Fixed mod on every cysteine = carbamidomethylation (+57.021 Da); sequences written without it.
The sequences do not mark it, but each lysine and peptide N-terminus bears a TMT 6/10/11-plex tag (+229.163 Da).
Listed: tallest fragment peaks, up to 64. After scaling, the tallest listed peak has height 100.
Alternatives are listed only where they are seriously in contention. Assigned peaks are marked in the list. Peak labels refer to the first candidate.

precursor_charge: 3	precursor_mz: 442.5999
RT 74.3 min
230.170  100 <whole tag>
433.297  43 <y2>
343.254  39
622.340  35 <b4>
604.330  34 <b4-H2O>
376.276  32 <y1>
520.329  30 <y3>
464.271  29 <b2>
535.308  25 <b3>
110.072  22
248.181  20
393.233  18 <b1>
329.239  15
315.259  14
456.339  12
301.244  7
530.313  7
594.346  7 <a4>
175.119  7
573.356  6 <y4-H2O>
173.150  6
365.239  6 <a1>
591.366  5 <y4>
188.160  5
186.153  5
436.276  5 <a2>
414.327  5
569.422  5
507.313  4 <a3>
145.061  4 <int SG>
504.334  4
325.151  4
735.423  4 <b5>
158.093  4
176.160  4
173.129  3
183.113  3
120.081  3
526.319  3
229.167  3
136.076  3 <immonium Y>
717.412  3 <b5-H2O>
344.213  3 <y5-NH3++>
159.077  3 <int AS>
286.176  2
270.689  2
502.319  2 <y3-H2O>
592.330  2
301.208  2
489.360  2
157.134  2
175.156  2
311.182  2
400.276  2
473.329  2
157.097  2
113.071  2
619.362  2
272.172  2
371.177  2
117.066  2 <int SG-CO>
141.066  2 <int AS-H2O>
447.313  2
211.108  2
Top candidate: YAASLASGK
Estimated probability: 0.99
Alternative assignments: -
Modifications: only the fixed ones; Formula: C54[13C]8H102N12[15N]2O17; Precursor mass error: +1.7 ppm; Stretches of unproven order: none

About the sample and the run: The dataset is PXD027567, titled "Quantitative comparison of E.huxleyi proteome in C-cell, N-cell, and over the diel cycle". The origin of the sample is Emiliania huxleyi. The digestion used trypsin. Measured on Q Exactive HF (HCD).